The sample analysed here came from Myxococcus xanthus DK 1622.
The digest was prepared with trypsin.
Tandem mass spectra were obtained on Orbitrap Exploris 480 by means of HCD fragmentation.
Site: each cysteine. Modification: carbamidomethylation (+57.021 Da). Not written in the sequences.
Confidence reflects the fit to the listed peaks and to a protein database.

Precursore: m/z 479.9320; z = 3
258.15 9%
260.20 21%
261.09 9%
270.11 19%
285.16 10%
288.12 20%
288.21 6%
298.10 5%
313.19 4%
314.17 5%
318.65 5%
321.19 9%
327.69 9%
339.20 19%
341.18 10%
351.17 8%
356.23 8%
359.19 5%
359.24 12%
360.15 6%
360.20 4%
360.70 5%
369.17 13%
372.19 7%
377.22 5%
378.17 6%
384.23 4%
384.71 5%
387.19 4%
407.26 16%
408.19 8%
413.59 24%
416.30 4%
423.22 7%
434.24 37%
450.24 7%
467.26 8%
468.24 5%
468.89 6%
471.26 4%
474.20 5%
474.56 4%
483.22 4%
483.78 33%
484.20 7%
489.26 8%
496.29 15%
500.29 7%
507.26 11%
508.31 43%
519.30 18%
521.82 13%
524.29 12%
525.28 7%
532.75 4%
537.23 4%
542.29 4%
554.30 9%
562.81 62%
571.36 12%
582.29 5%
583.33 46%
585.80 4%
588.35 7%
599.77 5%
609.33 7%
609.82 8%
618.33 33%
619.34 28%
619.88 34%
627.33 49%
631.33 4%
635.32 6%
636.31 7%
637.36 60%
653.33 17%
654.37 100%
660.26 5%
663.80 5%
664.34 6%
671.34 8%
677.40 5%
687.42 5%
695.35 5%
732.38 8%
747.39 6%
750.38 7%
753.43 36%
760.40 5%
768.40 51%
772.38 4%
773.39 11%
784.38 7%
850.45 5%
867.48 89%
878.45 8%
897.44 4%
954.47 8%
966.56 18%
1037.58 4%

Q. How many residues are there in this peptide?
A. The peptide has 14 residues.

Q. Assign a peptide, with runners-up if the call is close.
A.
- ALESAVNVASHALR | confident, 99%

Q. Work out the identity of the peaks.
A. 288.21 (y2) | 359.24 (y3) | 496.29 (y4) | 583.33 (y5) | 654.37 (y6) | 327.69 (y6(2+)) | 753.43 (y7) | 377.22 (y7(2+)) | 867.48 (y8) | 434.24 (y8(2+)) | 966.56 (y9) | 483.78 (y9(2+)) | 1037.58 (y10) | 519.30 (y10(2+)) | 562.81 (y11(2+)) | 627.33 (y12(2+)) | 314.17 (b3) | 850.45 (y8-NH3) | 554.30 (y11-NH3(2+)) | 618.33 (y12-H2O(2+)) | 270.11 (internal-ESA-H2O) | 285.16 (internal-AVN) | 288.12 (internal-ESA) | 313.19 (internal-VNV) | 372.19 (internal-SAVN) | 384.23 (internal-AVNV)
Likely also present: EKVQGEMETFLK, charge 3, m/z 480.25; its peaks: 258.15 (b2) | 260.20 (y2) | 407.26 (y3) | 508.31 (y4) | 542.29 (b5) | 637.36 (y5) | 671.34 (b6) | 768.40 (y6) | 897.44 (y7)